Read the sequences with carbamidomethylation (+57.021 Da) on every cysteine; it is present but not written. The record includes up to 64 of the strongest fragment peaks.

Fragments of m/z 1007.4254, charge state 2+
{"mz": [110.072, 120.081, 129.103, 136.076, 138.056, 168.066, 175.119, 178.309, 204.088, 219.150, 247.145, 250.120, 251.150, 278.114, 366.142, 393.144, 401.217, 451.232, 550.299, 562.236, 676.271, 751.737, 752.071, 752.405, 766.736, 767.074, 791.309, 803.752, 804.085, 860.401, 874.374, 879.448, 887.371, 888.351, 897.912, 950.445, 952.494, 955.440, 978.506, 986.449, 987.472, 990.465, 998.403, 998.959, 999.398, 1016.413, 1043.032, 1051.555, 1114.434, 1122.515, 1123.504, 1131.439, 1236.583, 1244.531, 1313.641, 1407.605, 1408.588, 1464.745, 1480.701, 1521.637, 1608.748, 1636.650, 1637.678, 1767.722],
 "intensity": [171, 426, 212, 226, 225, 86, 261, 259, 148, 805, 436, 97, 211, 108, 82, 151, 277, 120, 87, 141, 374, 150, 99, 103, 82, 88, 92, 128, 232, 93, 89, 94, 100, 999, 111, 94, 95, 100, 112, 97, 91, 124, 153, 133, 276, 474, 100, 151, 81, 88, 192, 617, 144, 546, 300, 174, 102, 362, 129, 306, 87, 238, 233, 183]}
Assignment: FVMDGGYLDQPDN(+0.98)CPER
Confidence in the match: 0.98
Modified residues: deamidation on N13; Calculated monoisotopic mass: 2012.8244 Da; Share of listed intensity explained: 54%; Bonds covered: 12 of 16; Protein match: Insulin receptor (INSR, P06213)
Annotated peaks: 175.119: y1; 401.217: y3; 676.271: y5; 791.309: y6; 888.351: y7; 1016.413: y8; 1131.439: y9; 1244.531: y10; 1407.605: y11; 1521.637: y13; 1636.650: y14; 1767.722: y15; 247.145: b2; 999.398: y8-NH3; 219.150: a2; 998.403: prec-H2O++; 278.114: internal GGY; 393.144: internal DGGY; 120.081: F immonium; 136.076: Y immonium

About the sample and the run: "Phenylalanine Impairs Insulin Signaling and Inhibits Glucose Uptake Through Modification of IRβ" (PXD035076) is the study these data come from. Sample: Homo sapiens. The study asks whether phenylalanine impairs insulin signalling by modifying the insulin receptor. FLAG-tagged insulin receptor was expressed in HepG2 cells grown without or with methyl-phenylalanine, immunoprecipitated and analysed by LC-MS/MS to detect phenylalanylation of lysine 1057/1079 of the receptor beta chain. The peptides come from proteins digested with trypsin. The instrument in this experiment was Orbitrap Fusion Lumos; ions were fragmented by HCD.